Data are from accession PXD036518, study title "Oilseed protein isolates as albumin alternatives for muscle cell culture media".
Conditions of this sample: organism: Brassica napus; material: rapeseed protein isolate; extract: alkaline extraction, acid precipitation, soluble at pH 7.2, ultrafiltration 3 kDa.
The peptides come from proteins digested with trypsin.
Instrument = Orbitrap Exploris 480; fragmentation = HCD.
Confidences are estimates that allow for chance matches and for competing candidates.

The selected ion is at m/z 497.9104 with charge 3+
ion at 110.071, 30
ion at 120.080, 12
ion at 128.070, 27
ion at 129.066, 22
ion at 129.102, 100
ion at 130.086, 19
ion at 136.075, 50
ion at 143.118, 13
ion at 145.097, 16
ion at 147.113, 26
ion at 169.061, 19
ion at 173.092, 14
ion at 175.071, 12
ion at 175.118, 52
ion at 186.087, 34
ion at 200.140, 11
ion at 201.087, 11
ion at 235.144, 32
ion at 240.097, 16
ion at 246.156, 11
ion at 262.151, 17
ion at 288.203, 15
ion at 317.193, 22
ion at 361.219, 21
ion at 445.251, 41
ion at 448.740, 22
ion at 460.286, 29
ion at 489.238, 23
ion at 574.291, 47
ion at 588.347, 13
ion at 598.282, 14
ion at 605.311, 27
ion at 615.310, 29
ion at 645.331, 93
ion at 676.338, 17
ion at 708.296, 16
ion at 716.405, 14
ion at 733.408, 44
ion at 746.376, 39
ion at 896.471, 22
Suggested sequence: AKETANMTAEQAAR
Match confidence: 99%
Modified residues: none
Elemental formula: C59H102N20O23S
Precursor mass error: -3.6 ppm
Share of listed intensity explained: 33%
Bonds covered: 9 of 13
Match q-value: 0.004
Neutral mass: 1490.709 Da
Ion assignments:
m/z 175.118: y1
m/z 200.140: b2
m/z 246.156: y2
m/z 317.193: y3
m/z 445.251: y4
m/z 574.291: y5
m/z 598.282: b6-NH3
m/z 615.310: b6
m/z 645.331: y6
m/z 746.376: y7